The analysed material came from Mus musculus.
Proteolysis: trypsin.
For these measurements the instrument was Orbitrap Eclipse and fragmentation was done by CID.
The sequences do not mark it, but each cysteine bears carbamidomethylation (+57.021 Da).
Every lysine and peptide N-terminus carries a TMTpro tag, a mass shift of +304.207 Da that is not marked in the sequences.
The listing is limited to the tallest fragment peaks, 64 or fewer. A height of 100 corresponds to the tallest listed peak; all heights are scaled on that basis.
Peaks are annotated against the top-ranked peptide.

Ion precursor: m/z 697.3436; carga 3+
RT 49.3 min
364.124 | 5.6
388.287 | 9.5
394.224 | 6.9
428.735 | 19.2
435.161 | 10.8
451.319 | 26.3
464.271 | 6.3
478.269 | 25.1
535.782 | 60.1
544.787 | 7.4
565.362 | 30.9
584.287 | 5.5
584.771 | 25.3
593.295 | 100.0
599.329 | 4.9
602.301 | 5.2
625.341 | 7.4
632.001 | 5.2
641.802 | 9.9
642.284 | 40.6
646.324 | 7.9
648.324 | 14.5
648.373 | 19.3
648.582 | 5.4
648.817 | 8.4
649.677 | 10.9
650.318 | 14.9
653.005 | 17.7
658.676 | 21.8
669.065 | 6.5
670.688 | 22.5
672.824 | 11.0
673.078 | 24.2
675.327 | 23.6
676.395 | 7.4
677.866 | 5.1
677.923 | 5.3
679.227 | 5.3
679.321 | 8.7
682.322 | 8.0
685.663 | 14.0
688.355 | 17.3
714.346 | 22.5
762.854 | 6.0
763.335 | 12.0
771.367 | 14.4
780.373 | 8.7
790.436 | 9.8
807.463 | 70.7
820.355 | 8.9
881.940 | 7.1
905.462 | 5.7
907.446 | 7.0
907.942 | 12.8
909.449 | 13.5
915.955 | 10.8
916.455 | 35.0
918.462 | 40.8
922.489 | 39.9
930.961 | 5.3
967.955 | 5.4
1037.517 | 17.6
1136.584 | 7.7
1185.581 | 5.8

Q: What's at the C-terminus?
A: Lysine [K].

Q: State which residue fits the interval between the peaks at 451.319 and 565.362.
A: Subtraction gives 114.043, which matches the residue mass of asparagine (N) (114.043).

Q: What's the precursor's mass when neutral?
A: 2089.009 Da, from (m/z − 1.00728) × 3.

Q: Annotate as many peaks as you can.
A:
451.319: y1 +K
565.362: y2 +N
807.463: y4 +NQ
922.489: y5 +D
1037.517: y6 +D
1136.584: y7 +V
394.224: b3 2+ +RYY
584.771: b6 2+ +S[Phospho]VD
642.284: b7 2+ +D
763.335: b9 2+ +NQ
820.355: b10 2+ +N
676.395: y3-NH3
790.436: y4-NH3
905.462: y5-NH3
428.735: b4-H3PO4 2+
478.269: b5-H3PO4 2+
535.782: b6-H3PO4 2+
1185.581: b7-H3PO4
593.295: b7-H3PO4 2+
650.318: b8-H3PO4 2+
714.346: b9-H3PO4 2+
771.367: b10-H3PO4 2+

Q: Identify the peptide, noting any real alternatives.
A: RYYS[Phospho]VDDNQNK
Chance of being right: 0.99

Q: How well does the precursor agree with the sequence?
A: The calculated m/z comes out at 697.3448, for an error of -1.8 ppm.